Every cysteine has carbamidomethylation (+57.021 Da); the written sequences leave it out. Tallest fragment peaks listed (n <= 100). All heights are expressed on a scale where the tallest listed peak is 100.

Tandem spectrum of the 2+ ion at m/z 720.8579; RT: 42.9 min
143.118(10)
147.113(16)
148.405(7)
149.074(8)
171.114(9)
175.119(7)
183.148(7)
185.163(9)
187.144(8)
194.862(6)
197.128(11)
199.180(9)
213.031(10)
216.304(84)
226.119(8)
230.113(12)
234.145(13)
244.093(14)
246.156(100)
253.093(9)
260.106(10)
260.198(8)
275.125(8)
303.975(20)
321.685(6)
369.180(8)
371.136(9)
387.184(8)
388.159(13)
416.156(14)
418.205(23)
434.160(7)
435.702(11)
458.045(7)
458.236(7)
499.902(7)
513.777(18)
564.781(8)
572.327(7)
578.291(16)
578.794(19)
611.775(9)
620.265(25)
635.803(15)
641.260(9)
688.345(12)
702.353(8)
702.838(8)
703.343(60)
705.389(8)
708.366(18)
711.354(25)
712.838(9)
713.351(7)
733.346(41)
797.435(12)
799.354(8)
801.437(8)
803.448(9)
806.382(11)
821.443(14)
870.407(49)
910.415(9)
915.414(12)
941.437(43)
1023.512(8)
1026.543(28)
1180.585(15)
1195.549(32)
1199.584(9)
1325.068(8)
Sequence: AVDTLAHLSDGDAR
Posterior probability: 99%
Competing matches: none
Formula: C59H97N19O23
Calculated mass: 1439.7005 Da
Error: +0.5 ppm
Intensity explained: 43%
Bonds covered: 10 of 13
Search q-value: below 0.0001
Species: Bos taurus
Peak annotations:
m/z 143.118: a2
m/z 171.114: b2
m/z 175.119: y1
m/z 244.093: int. GDA
m/z 246.156: y2
m/z 369.180: b4-H2O
m/z 387.184: b4
m/z 418.205: y4
m/z 435.702: y8++
m/z 578.291: y11++
m/z 578.794: y11++ isotope
m/z 620.265: y6
m/z 635.803: y12++
m/z 708.366: b7
m/z 733.346: y7
m/z 803.448: b8-H2O
m/z 821.443: b8
m/z 870.407: y8
m/z 941.437: y9
m/z 1023.512: b10
m/z 1195.549: b12

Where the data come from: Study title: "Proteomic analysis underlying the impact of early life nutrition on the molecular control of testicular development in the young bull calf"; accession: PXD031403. This sample is of Bos taurus origin. The sample: material: testes parenchyma. Digestion was done with trypsin. The spectra come from Q Exactive, and fragmentation was by HCD.